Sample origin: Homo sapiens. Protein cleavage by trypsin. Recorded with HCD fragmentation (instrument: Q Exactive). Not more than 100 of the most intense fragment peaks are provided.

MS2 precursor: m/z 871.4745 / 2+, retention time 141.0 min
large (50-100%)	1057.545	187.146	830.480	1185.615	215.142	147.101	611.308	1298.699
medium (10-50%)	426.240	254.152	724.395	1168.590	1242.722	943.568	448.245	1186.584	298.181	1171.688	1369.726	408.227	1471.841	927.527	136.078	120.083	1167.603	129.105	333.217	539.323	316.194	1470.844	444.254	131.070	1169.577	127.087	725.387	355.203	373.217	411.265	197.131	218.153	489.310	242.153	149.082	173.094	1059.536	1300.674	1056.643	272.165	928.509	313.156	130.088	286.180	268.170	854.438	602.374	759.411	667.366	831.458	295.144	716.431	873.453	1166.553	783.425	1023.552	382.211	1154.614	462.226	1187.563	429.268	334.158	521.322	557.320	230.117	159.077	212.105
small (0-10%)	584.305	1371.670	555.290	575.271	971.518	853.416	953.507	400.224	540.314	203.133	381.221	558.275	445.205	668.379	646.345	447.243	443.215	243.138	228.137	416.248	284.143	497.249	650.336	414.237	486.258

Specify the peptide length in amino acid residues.
It contains 15 residues.

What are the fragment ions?
333.217 is y3 +SVK, 448.245 is y4 +D, 611.308 is y5 +Y, 724.395 is y6 +I, 1057.545 is y8 +WF, 1185.615 is y9 +Q, 1298.699 is y10 +L, 1369.726 is y11 +A, 159.077 is b2 +GT, 272.165 is b3 +L, 373.217 is b4 +T, 444.254 is b5 +A, 129.105 is y1-18, 130.088 is y1-17, 316.194 is y3-17, 1167.603 is y9-18, 1168.590 is y9-17, 584.305 is y9-18^2+, 783.425 is y13-18^2+, 254.152 is b3-18, 355.203 is b4-18, 426.240 is b5-18, 539.323 is b6-18, 668.379 is b7-17, 854.438 is b8-17, 268.170 is int. LTA-18, 286.180 is int. LTA, 414.237 is int. TALQ, 447.243 is int. WFI, 120.083 is imm. F, 136.078 is imm. Y

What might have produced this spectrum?
GTLTALQWFIYDSVK
Chance of being right: 99%

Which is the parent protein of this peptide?
Solute carrier family 25 member 3 (SLC25A3, Q00325), residues 323 to 337.